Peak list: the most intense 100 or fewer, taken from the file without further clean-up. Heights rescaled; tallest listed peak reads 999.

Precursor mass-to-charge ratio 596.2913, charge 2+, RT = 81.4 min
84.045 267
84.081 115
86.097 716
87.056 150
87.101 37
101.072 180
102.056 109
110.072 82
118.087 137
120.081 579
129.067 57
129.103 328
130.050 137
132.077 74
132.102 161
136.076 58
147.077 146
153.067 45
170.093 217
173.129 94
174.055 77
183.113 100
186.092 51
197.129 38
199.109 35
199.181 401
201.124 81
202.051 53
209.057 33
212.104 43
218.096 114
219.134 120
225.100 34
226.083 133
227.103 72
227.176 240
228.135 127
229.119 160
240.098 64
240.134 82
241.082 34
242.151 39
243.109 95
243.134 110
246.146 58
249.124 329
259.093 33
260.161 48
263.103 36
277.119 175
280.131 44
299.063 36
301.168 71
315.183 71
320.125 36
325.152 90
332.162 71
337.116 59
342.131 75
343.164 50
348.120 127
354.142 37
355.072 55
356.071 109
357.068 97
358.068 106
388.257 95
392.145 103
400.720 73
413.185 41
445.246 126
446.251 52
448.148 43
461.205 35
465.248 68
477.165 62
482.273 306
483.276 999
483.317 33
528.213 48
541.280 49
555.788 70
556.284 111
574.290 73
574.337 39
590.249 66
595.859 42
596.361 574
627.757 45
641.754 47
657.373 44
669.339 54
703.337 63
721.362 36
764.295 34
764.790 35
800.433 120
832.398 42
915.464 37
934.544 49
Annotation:
132.102  y1
260.161  y2
388.257  y3
574.337  y4
800.433  y6
400.720  y6++
915.464  y7
277.119  b2
392.145  b3
242.151  y2-H2O
243.134  y2-NH3
249.124  a2
342.131  int. EDP
413.185  int. PEW
528.213  int. DPEW
541.280  int. PEWK
669.339  int. PEWKQ
84.045  imm. E-H2O
84.081  imm. K-NH3
86.097  imm. L/I
101.072  imm. Q
102.056  imm. E
120.081  imm. F
87.101  imm. L/I 13C
ID: FEDPEWKQL 0.99
Modifications: none
Elemental formula: C56H78N12O17
Precursor mass error: +6.1 ppm
Matched intensity: 31%
Backbone bonds with an ion: 6 of 8
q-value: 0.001
Source protein: Myb-binding protein 1A (MYBBP1A, Q9BQG0)
Location: 1047-1055
Taxon: Homo sapiens

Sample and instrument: Species: Homo sapiens. Recorded for this sample: strain: HAP1; material: cultured cells; extract: HLA class I immunopeptides (W6/32 immunoprecipitation). Was there a digestion step? No, the peptides were measured without protease treatment. Instrument = Q Exactive HF; fragmentation = HCD.